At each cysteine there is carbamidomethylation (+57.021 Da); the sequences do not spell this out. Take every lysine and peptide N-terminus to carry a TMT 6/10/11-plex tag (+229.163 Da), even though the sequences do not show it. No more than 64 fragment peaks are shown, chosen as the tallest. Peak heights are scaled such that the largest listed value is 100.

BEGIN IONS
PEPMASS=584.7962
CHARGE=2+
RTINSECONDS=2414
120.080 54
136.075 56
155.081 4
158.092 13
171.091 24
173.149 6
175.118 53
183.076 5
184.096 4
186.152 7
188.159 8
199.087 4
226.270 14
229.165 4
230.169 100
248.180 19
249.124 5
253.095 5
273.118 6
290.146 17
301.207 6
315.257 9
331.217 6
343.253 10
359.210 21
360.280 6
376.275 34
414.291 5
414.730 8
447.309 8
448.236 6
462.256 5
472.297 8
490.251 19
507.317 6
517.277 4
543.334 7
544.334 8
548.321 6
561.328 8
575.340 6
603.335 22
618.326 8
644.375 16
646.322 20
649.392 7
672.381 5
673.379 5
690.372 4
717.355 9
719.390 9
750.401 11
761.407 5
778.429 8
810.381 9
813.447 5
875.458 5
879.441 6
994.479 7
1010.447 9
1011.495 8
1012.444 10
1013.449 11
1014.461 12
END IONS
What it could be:
* EMLFEDR | 99%
Mods: only the fixed ones
From protein: Lysine-specific demethylase RSBN1L (RSBN1L, Q6PCB5)
Order not fixed by the main ion series: none
What each peak is:
175.118 → y1
290.146 → y2
810.381 → y6
359.210 → b1
490.251 → b2
603.335 → b3
750.401 → b4
879.441 → b5
994.479 → b6
158.092 → y1-NH3
273.118 → y2-NH3
331.217 → a1
462.256 → a2
575.340 → a3
120.080 → imm(F)
230.169 → tag ion

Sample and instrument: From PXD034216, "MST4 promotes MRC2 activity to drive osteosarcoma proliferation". The sample under study is from Homo sapiens. Sample conditions: strain: SaOS-2; material: osteosarcoma cells; tmt mix: MST4 overexpression and empty vector control, three replicates each. The peptides come from proteins digested with trypsin. Fragment spectra were generated by HCD and measured on Orbitrap Fusion.